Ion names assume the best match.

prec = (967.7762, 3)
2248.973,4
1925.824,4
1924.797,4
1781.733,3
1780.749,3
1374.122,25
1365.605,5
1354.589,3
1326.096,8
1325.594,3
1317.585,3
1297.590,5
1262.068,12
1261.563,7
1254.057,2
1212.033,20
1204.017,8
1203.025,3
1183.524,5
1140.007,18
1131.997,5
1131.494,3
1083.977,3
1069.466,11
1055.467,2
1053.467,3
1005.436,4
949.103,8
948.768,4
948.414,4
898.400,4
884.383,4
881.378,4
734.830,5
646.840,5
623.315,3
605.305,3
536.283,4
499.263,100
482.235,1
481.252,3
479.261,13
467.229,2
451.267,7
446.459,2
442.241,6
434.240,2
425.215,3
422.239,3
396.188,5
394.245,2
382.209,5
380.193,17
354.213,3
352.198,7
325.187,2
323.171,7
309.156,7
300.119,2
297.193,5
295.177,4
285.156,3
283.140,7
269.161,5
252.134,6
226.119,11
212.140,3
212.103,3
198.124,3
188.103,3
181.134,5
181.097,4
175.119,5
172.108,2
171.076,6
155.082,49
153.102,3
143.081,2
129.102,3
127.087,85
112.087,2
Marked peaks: 499.263 y5 | 127.087 a2 | 155.082 b2 | 1374.122 y30++ | 1212.033 y26++ | 1140.007 y24++ | 380.193 b5 | 479.261 b6 | 1262.068 y27++ isotope | 1069.466 y11 | 226.119 int(PGA) | 949.103 y31+++ isotope | 1326.096 y29++ isotope | 323.171 int(PPGA) | 451.267 a6 | 309.156 b4 | 352.198 a5 | 1261.563 y27++ | 252.134 b3 | 171.076 int(P(+15.99)G) | 442.241 y4 | 1183.524 y25++ | 175.119 y1 | 734.830 y15++ | 1365.605 y30-NH3++ | 382.209 int(PGAVG) | 1131.997 y24-NH3++ isotope | 884.383 y18++ | 948.768 y31+++ | 948.414 y20++ | 536.283 b7 | 881.378 y9-NH3 | 1005.436 y21++ | 898.400 y9 | 1325.594 y29++ | 285.156 int(GAVG) | 605.305 b8-H2O | 425.215 y4-NH3 | 422.239 int(PPGAV) | 1203.025 y26-H2O++ | 1131.494 y24-NH3++ | 623.315 b8 | 325.187 int(PGAV) | 112.087 imm R-NH3 | 143.081 int(P(+15.99)G-CO) | 300.119 int(P(+15.99)GE) | 482.235 y5-NH3
Top hit: GPPGAVGSP(+15.99)GVNGAP(+15.99)GEAGRDGNP(+15.99)GNDGPP(+15.99)GR
Reliability: 70%
Other possibilities: none close
Neutral mass: 2900.307 Da

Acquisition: The sample derives from Homo sapiens. The sample: material: anterior tibialis tendon; extract: fascicle (laser capture). The digestion used trypsin. Source instrument: Q Exactive.